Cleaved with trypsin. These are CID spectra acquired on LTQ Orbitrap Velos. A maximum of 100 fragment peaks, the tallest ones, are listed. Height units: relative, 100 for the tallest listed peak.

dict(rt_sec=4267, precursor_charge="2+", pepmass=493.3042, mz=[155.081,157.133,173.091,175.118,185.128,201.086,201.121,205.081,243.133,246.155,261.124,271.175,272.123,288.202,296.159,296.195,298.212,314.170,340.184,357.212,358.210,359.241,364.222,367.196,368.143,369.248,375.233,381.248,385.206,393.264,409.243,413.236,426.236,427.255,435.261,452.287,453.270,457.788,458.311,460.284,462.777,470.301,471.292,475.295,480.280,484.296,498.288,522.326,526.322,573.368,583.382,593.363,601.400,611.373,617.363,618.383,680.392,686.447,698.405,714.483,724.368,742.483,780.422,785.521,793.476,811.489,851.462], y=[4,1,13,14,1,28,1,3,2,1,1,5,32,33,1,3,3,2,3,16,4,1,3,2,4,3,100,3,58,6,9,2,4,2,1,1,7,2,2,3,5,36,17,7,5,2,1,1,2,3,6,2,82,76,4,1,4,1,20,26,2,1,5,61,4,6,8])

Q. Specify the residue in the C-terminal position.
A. R = arginine.

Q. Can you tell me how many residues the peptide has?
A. Number of residues: 9.

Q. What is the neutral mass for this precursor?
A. From (m/z − 1.00728) × 2 we get 984.594 Da.

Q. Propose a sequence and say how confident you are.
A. AEALLLSLR - very high

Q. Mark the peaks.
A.
157.133	internal AL-CO
173.091	a2
175.118	y1
185.128	internal AL
201.086	b2
201.121	internal LS
271.175	y2-NH3
272.123	b3
288.202	y2
296.159	internal EAL-H2O
298.212	internal ALL
314.170	internal EAL
357.212	a4
358.210	y3-NH3
367.196	b4-H2O
375.233	y3
385.206	b4
393.264	y7²⁺
427.255	internal EALL
457.788	y8²⁺
471.292	y4-NH3
480.280	b5-H2O
484.296	prec-H2O²⁺
498.288	b5
583.382	a6
593.363	b6-H2O
601.400	y5
611.373	b6
680.392	b7-H2O
698.405	b7
714.483	y6
785.521	y7
793.476	b8-H2O
811.489	b8

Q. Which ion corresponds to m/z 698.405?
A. m/z 698.405 is labelled b7, which refers to the first 7 residues (AEALLLS), charge 1+.

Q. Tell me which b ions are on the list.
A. b2, b3, b4, b5, b6, b7 and b8.

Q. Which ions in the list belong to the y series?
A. y1, y2, y3, y5, y6, y7 and y8.

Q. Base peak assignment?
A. m/z 375.233: y3, the last 3 residues (SLR), charge 1+.